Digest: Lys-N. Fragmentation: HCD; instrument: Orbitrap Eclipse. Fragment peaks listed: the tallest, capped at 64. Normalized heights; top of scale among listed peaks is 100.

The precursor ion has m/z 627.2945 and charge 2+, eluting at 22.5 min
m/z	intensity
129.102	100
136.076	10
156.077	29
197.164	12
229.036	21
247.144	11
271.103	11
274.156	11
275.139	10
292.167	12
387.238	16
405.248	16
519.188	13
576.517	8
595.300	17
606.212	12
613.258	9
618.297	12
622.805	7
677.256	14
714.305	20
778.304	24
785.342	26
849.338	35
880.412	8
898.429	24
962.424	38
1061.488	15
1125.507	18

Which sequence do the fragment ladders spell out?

At charge 2+, a precursor m/z of 627.2945 gives a neutral mass of 1252.574 Da.

Beginning at water plus a proton (19.018), read the y ions from the C-terminus:
y1 156.077: +137.059 = H
y2 271.103: +115.026 = D
y4 519.188: +248.085 = a gap, perhaps M(+15.99) + T
y5 606.212: +87.024 = S
y6 677.256: +71.044 = A
y7 778.304: +101.048 = T
y8 849.338: +71.034 = A
y9 962.424: +113.086 = L/I
y10 1125.507: +163.083 = Y
Gap between the last y ion and the whole peptide (MH+): 128.07 = K

b-ion ladder, read starting at the N-terminus, from a single proton (1.007):
b2 292.167: +291.160 = a gap, perhaps K + Y
b3 405.248: +113.081 = L/I

The steps fix KYLATAS{248.085}DH, where a mass stands for residues that they leave open. L is written for L/I.

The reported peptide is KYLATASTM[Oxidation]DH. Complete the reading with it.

248.085 = TM[Oxidation] (calculated 248.083)
Peptide mass: 1252.576 Da (calculated).

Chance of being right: 0.99
Explained peaks: 156.08 is y(1), 271.10 is y(2), 519.19 is y(4), 606.21 is y(5), 677.26 is y(6), 778.30 is y(7), 849.34 is y(8), 962.42 is y(9), 1125.51 is y(10), 292.17 is b(2), 405.25 is b(3), 613.26 is y(6)-CH4SO, 714.31 is y(7)-CH4SO, 785.34 is y(8)-CH4SO, 898.43 is y(9)-CH4SO, 1061.49 is y(10)-CH4SO, 274.16 is b(2)-H2O, 275.14 is b(2)-NH3, 387.24 is b(3)-H2O, 595.30 is prec-CH4SO++, 618.30 is prec-H2O++, 136.08 is immonium Y